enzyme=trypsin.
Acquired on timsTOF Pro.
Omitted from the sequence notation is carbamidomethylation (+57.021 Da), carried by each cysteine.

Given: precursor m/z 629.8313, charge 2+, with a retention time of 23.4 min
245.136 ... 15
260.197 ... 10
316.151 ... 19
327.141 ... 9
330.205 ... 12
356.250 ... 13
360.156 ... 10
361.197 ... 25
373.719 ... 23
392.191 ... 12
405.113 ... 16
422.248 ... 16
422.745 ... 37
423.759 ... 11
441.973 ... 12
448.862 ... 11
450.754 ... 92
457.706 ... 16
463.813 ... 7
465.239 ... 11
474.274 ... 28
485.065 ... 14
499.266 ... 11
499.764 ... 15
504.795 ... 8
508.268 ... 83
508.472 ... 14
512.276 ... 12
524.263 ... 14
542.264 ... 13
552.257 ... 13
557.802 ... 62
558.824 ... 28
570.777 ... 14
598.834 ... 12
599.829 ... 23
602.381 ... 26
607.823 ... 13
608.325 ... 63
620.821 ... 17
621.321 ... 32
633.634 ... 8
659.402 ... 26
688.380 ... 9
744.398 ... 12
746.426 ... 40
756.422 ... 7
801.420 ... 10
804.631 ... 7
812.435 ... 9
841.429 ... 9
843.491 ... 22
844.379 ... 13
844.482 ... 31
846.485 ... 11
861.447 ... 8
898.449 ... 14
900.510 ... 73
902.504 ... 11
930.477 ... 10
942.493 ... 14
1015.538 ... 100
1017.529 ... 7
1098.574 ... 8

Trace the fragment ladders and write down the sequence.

From precursor m/z 629.8313 and charge 2+, the neutral mass comes to 1257.648 Da.

Here is the y series, read from the C-terminus and starting from water plus a proton (19.018):
y2 361.197: +342.179 = maybe R + W; order not shown
y3 474.274: +113.077 = L/I
y4 602.381: +128.107 = K
y5 659.402: +57.021 = G
y6 746.426: +87.024 = S
y7 843.491: +97.065 = P
y8 900.510: +57.019 = G
y9 1015.538: +115.028 = D
Last y ion to MH+: 243.12 = maybe D + K, or G + W, or R + S; order not shown

From these steps alone: (243.12 Da)DGPSGKL(342.179 Da). L stands for leucine or isoleucine, which have the same mass.

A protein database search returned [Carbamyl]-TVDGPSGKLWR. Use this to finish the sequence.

243.12 = [Carbamyl]-TV (calculated 243.122)
342.179 = WR (calculated 342.180)
Total: 1257.647 Da calculated, 1257.648 Da from the precursor.

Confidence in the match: 90%
Fragment ions:
  330.21 y5++
  361.20 y2+
  373.72 y6++
  422.25 y7++
  450.75 y8++
  474.27 y3+
  499.27 y9-H2O++
  499.76 y9-NH3++
  508.27 y9++
  557.80 y10++
  602.38 y4+
  620.82 precursor-H2O++
  621.32 precursor-NH3++
  659.40 y5+
  746.43 y6+
  843.49 y7+
  898.45 b9+
  900.51 y8+
  1015.54 y9+